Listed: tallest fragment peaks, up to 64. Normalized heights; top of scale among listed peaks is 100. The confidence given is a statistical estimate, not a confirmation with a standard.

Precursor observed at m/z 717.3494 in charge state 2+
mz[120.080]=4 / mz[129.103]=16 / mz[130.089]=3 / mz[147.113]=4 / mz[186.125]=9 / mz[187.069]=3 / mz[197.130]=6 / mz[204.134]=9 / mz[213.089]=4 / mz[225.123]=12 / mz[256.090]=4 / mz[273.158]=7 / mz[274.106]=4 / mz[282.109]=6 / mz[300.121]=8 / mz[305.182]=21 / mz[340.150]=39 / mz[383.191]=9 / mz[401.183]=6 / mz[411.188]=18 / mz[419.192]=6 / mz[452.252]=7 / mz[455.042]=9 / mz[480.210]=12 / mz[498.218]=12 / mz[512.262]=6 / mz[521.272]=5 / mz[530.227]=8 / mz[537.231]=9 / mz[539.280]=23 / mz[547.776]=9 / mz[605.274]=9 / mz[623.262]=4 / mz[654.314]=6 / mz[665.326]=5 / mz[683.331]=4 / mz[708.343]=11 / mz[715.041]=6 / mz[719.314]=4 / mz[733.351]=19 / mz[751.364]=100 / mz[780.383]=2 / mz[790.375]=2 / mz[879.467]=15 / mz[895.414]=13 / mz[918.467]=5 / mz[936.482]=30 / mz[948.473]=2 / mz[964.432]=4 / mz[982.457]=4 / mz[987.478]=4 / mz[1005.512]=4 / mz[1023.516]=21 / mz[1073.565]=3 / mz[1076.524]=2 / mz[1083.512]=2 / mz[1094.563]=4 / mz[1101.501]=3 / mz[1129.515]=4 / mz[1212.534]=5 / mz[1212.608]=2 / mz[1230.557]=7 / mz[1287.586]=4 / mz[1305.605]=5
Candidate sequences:
#1 (-17.03)-QLDASGKPDSFTGK: very strong, 99%
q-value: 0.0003 | Observed mass: 1432.684 Da | Order taken from the database: Q1-L2
Peak assignments: [(120.080, "imm(F)"), (129.103, "y1-H2O"), (147.113, "y1"), (186.125, "y2-H2O"), (197.130, "a2"), (204.134, "y2"), (225.123, "b2"), (273.158, "int(SGK)"), (282.109, "int(PDS-H2O)"), (300.121, "int(PDS)"), (305.182, "y3"), (340.150, "b3"), (383.191, "a4"), (411.188, "b4"), (452.252, "y4"), (480.210, "b5-H2O"), (498.218, "b5"), (512.262, "y10²⁺"), (521.272, "y5-H2O"), (537.231, "b6-H2O"), (539.280, "y5"), (547.776, "y11²⁺"), (654.314, "y6"), (665.326, "b7-H2O"), (683.331, "b7"), (708.343, "prec-H2O²⁺"), (733.351, "y7-H2O"), (751.364, "y7"), (780.383, "b8"), (879.467, "y8"), (895.414, "b9"), (918.467, "y9-H2O"), (936.482, "y9"), (964.432, "b10-H2O"), (982.457, "b10"), (1005.512, "y10-H2O"), (1023.516, "y10"), (1076.524, "y11-H2O"), (1094.563, "y11"), (1129.515, "b11"), (1212.534, "b12-H2O"), (1230.557, "b12"), (1287.586, "b13")]

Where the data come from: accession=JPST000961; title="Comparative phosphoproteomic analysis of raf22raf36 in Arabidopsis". The sample was sourced from Arabidopsis thaliana. The proteins underwent trypsin digestion. Instrument | TripleTOF 5600.